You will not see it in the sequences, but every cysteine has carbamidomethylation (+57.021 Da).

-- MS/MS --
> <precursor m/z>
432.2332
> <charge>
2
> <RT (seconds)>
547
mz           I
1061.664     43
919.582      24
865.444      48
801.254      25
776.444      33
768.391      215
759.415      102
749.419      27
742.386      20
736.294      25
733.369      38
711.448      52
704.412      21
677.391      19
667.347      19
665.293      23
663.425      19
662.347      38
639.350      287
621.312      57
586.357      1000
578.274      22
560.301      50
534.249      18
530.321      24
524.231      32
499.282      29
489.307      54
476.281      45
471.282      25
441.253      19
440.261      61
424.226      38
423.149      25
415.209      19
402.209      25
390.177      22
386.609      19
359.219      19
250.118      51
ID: NYPTIQK
Posterior probability: 0.85
Lower-ranked matches: none close
Chemical formula: C39H62N10O12
Precursor error: -3.5 ppm
Backbone bonds with an ion: 3 of 6
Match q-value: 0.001
Measured neutral mass: 862.452 Da
Order not fixed by the main ion series: T4-K7
Assigned peaks: a2 = 250.12, y4 = 489.31, y5 = 586.36, y6 = 749.42

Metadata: Sample organism: Phytophthora nicotianae. Sample conditions: material: zoospore flagella membrane fraction; time: zoospore stage; medium: V8 liquid medium, then 2% water agar for 7 days, zoospores released in water; extract: membrane-enriched (Mem-PER), SDS-PAGE gel band in-gel tryptic digest. The digesting enzyme was trypsin. Measured on timsTOF Pro.